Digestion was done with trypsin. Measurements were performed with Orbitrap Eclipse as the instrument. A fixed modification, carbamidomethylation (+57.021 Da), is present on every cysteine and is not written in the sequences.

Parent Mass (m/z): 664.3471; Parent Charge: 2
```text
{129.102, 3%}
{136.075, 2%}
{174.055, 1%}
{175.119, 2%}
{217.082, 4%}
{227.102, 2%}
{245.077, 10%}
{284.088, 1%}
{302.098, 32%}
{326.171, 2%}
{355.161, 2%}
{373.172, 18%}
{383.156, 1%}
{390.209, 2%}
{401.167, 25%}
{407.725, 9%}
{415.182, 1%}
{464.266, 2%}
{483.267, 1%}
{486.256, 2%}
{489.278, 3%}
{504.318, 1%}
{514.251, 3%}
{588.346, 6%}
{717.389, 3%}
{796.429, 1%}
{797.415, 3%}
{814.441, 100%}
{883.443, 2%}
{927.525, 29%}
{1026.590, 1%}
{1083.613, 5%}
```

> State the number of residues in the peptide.
The peptide has 12 residues.

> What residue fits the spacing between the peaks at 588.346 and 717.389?
The peaks are 129.043 apart, matching glutamate (E) with residue mass 129.043.

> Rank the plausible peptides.
* DEGVIPEVVTNR (0.99)

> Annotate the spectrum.
175.119 → y1+ +R
390.209 → y3+ +TN
489.278 → y4+ +V
588.346 → y5+ +V
717.389 → y6+ +E
814.441 → y7+ +P
407.725 → y7++
927.525 → y8+ +I
464.266 → y8++
1026.590 → y9+ +V
1083.613 → y10+ +G
245.077 → b2+ +DE
302.098 → b3+ +G
401.167 → b4+ +V
514.251 → b5+ +I
796.429 → y7-H2O+
797.415 → y7-NH3+
284.088 → b3-H2O+
383.156 → b4-H2O+
217.082 → a2+
373.172 → a4+
486.256 → a5+
227.102 → PE internal
326.171 → PEV internal

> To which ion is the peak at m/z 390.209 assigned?
m/z 390.209 is assigned as y3+, that is, the last 3 residues (TNR), charge 1+.

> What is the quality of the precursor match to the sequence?
m/z (calc) = 664.3462; error = +1.3 ppm.

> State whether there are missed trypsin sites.
No site was missed.

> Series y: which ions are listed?
y1, y3, y4, y5, y6, y7, y8, y9 and y10.